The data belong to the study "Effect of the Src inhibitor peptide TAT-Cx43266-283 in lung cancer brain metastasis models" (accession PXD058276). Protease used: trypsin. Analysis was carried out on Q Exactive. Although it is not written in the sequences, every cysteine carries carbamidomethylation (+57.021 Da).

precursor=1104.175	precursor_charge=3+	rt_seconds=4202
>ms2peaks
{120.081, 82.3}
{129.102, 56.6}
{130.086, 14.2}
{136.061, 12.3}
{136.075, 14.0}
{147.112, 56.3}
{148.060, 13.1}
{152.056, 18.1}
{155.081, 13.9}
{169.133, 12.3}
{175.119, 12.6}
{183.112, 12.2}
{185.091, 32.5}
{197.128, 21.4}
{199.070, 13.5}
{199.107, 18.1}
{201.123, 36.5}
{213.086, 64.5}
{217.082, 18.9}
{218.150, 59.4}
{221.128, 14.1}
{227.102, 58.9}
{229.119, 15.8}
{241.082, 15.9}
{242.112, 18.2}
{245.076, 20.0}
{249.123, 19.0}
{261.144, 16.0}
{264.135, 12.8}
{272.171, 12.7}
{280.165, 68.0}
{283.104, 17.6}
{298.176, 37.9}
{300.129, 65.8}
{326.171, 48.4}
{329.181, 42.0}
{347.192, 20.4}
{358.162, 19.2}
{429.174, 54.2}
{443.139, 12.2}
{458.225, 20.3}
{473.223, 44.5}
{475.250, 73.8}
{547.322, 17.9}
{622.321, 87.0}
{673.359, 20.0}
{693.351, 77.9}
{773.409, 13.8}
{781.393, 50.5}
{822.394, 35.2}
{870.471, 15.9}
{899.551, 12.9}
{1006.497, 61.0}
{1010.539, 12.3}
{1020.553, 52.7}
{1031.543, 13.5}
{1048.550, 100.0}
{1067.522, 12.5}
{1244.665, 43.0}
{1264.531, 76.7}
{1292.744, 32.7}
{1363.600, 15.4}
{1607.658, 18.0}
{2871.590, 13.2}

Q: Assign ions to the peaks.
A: {"y1 +K": 147.11, "y2 +A": 218.15, "y3 +E": 347.19, "y4 +Q": 475.25, "y5 +F": 622.32, "y6 +A": 693.35, "y7 +E": 822.39, "b3 +NGQ": 300.13, "b4 +E": 429.17, "b7 +PVR": 781.39, "b10 +PGL": 1048.55, "b12 +PV": 1244.67, "b13^2 +T": 673.36, "y1-18": 129.10, "y1-17": 130.09, "y2-17": 201.12, "y3-18": 329.18, "y4-17": 458.23, "y11-98": 1264.53, "y12-98": 1363.60, "y14-98": 1607.66, "b3-17": 283.10, "b10-17": 1031.54, "a10": 1020.55, "PG internal": 155.08, "PV-28 internal": 169.13, "PV internal": 197.13, "EP-28 internal": 199.11, "DE-28 internal": 217.08, "TF-28 internal": 221.13, "EP internal": 227.10, "ID internal": 229.12, "DE internal": 245.08, "TF internal": 249.12, "PVT-18 internal": 280.17, "PVT internal": 298.18, "EPV internal": 326.17, "IDE internal": 358.16, "F immonium": 120.08}

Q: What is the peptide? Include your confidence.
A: NGQEPVRPGLPVTFIDEVDS(+79.97)EEEAFQEAK (0.99)

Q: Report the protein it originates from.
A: Taperin (Tprn, A2AI08), residues 482 to 510.

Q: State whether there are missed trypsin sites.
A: No site was missed.